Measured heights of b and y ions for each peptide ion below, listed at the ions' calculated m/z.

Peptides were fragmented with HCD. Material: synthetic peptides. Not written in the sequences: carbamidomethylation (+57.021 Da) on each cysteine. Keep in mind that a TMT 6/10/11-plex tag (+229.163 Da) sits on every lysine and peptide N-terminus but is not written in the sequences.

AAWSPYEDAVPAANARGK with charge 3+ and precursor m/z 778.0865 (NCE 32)
301.207; I=52.0 b1
330.721; I=4.0 y4(2+)
372.244; I=75.0 b2
376.276; I=6.0 y1
387.743; I=2.0 y5(2+)
423.261; I=2.0 y6(2+)
433.297; I=14.0 y2
507.306; I=94.0 y8(2+)
556.841; I=12.0 y9(2+)
558.324; I=63.0 b3
589.398; I=2.0 y3
592.359; I=100.0 y10(2+)
645.356; I=96.0 b4
649.873; I=16.0 y11(2+)
660.435; I=2.0 y4
714.394; I=4.0 y12(2+)
774.478; I=4.0 y5
795.925; I=3.0 y13(2+)
844.452; I=37.0 y14(2+)
887.968; I=18.0 y15(2+)
905.472; I=8.0 b6
916.553; I=4.0 y7
981.008; I=7.0 y16(2+)
1013.605; I=68.0 y8
1016.526; I=7.0 y17(2+)
1034.514; I=6.0 b7
1112.674; I=4.0 y9
1149.541; I=18.0 b8
1183.711; I=4.0 y10
1220.578; I=13.0 b9
1298.738; I=3.0 y11
1319.647; I=11.0 b10
1427.780; I=2.0 y12

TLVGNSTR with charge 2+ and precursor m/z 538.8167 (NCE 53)
175.119; I=100.0 y1
276.167; I=13.0 y2
331.218; I=76.0 b1
363.199; I=7.0 y3
444.302; I=75.0 b2
477.242; I=4.0 y4
534.263; I=11.0 y5
543.370; I=23.0 b3
600.392; I=25.0 b4
633.331; I=5.0 y6
714.435; I=12.0 b5
746.416; I=4.0 y7

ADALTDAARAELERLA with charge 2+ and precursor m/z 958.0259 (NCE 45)
203.139; I=9.0 y2
301.207; I=40.0 b1
359.240; I=24.0 y3
416.234; I=100.0 b2
487.271; I=36.0 b3
488.283; I=14.0 y4
550.315; I=16.0 y10(2+)
600.355; I=20.0 b4
601.367; I=25.0 y5
701.403; I=10.0 b5
750.412; I=9.0 y14(2+)
801.446; I=8.0 y7
816.430; I=36.0 b6
887.467; I=14.0 b7
958.504; I=14.0 b8